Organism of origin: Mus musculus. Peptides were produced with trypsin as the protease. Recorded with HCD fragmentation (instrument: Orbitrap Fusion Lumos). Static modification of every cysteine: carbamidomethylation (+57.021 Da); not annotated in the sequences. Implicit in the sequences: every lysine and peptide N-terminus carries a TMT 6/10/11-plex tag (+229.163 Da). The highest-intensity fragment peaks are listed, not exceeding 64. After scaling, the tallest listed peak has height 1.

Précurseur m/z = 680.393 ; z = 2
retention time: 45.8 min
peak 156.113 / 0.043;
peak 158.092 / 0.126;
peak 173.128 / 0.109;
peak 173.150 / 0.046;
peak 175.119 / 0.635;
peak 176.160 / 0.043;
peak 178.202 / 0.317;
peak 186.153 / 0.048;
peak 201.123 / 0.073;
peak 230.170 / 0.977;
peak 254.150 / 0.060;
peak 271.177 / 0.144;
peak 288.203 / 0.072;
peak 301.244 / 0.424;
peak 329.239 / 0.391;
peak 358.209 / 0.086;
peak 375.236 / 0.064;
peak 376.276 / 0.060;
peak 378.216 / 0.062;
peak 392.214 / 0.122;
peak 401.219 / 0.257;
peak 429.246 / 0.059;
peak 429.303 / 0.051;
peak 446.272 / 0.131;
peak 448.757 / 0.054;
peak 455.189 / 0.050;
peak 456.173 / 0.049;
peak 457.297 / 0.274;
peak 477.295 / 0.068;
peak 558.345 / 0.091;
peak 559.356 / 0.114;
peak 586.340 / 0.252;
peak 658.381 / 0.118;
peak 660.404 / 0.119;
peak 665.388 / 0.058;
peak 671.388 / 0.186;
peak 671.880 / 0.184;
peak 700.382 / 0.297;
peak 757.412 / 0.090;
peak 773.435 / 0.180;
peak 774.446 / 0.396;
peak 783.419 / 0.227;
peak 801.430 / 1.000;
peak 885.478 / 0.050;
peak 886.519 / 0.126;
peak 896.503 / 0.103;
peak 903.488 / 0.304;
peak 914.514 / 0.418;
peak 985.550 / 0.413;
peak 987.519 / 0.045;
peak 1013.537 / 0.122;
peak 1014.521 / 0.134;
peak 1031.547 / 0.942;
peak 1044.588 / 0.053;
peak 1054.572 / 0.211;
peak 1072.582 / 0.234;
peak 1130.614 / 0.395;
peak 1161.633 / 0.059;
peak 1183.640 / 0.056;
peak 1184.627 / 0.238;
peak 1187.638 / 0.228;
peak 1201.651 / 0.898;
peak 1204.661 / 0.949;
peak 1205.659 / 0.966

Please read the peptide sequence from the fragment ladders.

Precursor (2+) at m/z 680.393: neutral mass 1358.771 Da.

y ladder as read from the C-terminus, with water plus a proton (19.018) as the base:
y1 175.119: +156.101 = R
y2 288.203: +113.084 = L/I
y3 375.236: +87.033 = S
y4 446.272: +71.036 = A
y5 559.356: +113.084 = L/I
y6 660.404: +101.048 = T
y7 774.446: +114.042 = N
y8 903.488: +129.042 = E
y9 1031.547: +128.059 = Q
MH+ minus the last y ion: 328.23 = V with the terminal +229.16

Beginning at a proton (1.007), read the b ions from the N-terminus:
b1 329.239: +328.232 = V with the terminal +229.16
b2 457.297: +128.058 = Q
b3 586.340: +129.043 = E
b4 700.382: +114.042 = N
b5 801.430: +101.048 = T
b6 914.514: +113.084 = L/I
b7 985.550: +71.036 = A
b8 1072.582: +87.032 = S
Beyond the last b ion, up to the whole peptide (MH+, less water): 269.19 = a gap consistent with L/I + R

Match = VQENTIASLR, mass (calc.) = 1358.772 Da. The mass differences alone cannot distinguish L from I.

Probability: 0.99
Fragment ions: b5 at 801.430, whole tag at 230.170, y9 at 1031.547, y1 at 175.119, a1 at 301.244, b6 at 914.514, b7 at 985.550, y7 at 774.446, b1 at 329.239, y8 at 903.488, b4 at 700.382, b2 at 457.297, b3 at 586.340, b8 at 1072.582, b5-H2O at 783.419, b8-H2O at 1054.572, precursor-H2O²⁺ at 671.388, precursor-NH3²⁺ at 671.880, a5 at 773.435, y2-NH3 at 271.177, y9-NH3 at 1014.521, y4 at 446.272, y1-NH3 at 158.092, a6 at 886.519, y9-H2O at 1013.537, y6 at 660.404, y5 at 559.356, internal SL-CO at 173.128, b6-H2O at 896.503, a3 at 558.345, y3-NH3 at 358.209, internal SL at 201.123, y2 at 288.203, y3 at 375.236, y4-NH3 at 429.246, a8 at 1044.588, a2 at 429.303, y8-H2O at 885.478